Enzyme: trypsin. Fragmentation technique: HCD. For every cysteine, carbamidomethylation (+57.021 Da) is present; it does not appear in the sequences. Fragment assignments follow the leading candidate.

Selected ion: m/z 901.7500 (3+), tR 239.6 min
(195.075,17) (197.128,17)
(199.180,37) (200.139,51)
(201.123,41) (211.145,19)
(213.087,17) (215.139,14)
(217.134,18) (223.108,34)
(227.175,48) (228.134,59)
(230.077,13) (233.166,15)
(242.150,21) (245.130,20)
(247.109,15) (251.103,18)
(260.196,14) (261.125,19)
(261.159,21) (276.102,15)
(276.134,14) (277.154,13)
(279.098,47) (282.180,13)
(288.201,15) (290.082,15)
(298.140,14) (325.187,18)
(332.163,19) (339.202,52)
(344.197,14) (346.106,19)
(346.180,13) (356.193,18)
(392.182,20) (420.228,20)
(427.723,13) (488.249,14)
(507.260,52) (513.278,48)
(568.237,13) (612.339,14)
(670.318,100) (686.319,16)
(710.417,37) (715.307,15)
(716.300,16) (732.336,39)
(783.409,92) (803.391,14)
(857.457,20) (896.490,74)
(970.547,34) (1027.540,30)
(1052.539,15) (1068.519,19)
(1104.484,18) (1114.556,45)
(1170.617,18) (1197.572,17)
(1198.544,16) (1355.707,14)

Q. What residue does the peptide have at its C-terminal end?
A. That is lysine (K).

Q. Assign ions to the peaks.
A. a2 (200.139); b2 (228.134); y4-H2O²⁺ (245.130); y2 (260.196); internal SMI (332.163); internal PIQ (339.202); b3 (356.193); y3 (420.228); y4 (507.260); b5-NH3 (568.237); y5 (670.318); y11-H2O²⁺ (686.319); b6-NH3 (715.307); b6 (732.336); y6 (783.409); y7 (896.490); y8 (1027.540); y9 (1114.556)

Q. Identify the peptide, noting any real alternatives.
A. NLQDNFQEDPIQM(+15.99)SMIIYSCLK - 99%

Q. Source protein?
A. Signal transducer and activator of transcription 1-alpha/beta (STAT1, P42224), residues 89 to 110.

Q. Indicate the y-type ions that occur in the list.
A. y2, y3, y4, y5, y6, y7, y8 and y9.

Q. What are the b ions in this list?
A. b2, b3 and b6.